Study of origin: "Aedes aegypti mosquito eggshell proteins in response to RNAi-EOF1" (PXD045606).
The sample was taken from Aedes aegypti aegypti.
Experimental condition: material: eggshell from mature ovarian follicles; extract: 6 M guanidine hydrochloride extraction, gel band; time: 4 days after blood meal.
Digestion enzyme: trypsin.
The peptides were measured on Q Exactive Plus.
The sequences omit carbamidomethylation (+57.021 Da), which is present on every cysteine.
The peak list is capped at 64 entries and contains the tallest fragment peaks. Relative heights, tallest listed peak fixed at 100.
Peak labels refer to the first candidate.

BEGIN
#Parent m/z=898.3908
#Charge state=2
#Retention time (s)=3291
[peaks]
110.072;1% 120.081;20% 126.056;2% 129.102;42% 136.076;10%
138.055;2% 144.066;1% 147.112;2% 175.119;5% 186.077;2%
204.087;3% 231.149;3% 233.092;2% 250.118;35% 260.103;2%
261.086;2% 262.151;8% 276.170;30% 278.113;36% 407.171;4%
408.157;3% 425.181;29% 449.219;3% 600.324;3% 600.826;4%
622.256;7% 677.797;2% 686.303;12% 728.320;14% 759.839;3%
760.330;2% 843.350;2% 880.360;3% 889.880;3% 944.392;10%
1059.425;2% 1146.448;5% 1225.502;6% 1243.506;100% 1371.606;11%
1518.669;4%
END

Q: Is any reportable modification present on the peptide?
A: No modifications to list.

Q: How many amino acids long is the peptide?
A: It contains 15 residues.

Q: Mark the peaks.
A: 120.081: immonium F | 136.076: immonium Y | 175.119: y1 | 250.118: a2 | 260.103: b2-H2O | 261.086: b2-NH3 | 262.151: y2 | 276.170: internal-FK | 278.113: b2 | 407.171: b3-H2O | 408.157: b3-NH3 | 425.181: b3 | 622.256: y11++ | 677.797: y12-NH3++ | 686.303: y12++ | 728.320: y6 | 759.839: y13++ | 843.350: y7 | 889.880: prec-NH3++ | 944.392: y8 | 1059.425: y9 | 1146.448: y10 | 1225.502: b11-NH3 | 1243.506: y11 | 1371.606: y12 | 1518.669: y13

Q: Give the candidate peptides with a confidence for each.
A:
1. NYFKPSDTDSSYESR (secure)

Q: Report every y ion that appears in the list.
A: y1, y2, y6, y7, y8, y9, y10, y11, y12 and y13.

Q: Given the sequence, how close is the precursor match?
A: That is an error of -1.5 ppm, since the calculated m/z is 898.3921.